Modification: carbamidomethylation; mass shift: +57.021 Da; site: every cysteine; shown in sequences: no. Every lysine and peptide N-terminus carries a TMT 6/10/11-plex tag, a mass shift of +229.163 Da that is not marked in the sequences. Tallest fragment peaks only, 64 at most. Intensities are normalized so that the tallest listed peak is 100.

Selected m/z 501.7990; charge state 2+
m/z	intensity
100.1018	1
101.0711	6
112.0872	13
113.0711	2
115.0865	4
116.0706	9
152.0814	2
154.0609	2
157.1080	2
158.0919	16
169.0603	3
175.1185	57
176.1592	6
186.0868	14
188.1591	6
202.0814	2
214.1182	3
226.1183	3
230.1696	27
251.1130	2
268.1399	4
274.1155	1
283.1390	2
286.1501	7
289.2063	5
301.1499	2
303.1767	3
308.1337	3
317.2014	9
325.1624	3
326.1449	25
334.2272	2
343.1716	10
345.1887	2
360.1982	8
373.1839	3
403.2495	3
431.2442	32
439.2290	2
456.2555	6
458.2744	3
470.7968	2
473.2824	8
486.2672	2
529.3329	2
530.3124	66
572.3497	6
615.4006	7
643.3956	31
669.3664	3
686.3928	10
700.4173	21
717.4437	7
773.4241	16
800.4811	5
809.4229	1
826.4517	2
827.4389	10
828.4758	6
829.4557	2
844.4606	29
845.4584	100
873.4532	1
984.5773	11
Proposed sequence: SNVIGQR
Confidence: almost certain, 99%
PTMs: only the fixed ones | Elemental formula: C39[13C]4H76N13[15N]O13 | Precursor error: +1.4 ppm | Share of listed intensity explained: 58% | Bonds covered: 6 of 6 | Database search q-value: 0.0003 | From protein: Laminin subunit beta-1 (NEMVEDRAFT_v1g187372, A7S9X8) | Stretches of unproven order: none
Identified fragments: Imm-Q at 101.0711; Imm-R-NH3 at 112.0872; y1-H2O at 157.1080; y1-NH3 at 158.0919; y1 at 175.1185; int. GQ at 186.0868; int. NV at 214.1182; tag ion at 230.1696; y2-NH3 at 286.1501; a1 at 289.2063; y2 at 303.1767; b1 at 317.2014; y3-NH3 at 343.1716; y3 at 360.1982; a2 at 403.2495; b2 at 431.2442; y4-NH3 at 456.2555; y4 at 473.2824; b3 at 530.3124; y5 at 572.3497; a4 at 615.4006; b4 at 643.3956; y6-NH3 at 669.3664; y6 at 686.3928; b5 at 700.4173; a6 at 800.4811; b6 at 828.4758

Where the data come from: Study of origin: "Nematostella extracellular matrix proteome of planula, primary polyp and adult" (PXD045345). Taxon: Nematostella vectensis. Sample conditions: material: decellularized mesoglea (extracellular matrix). Proteins were cut into peptides with trypsin. Spectra from Q Exactive.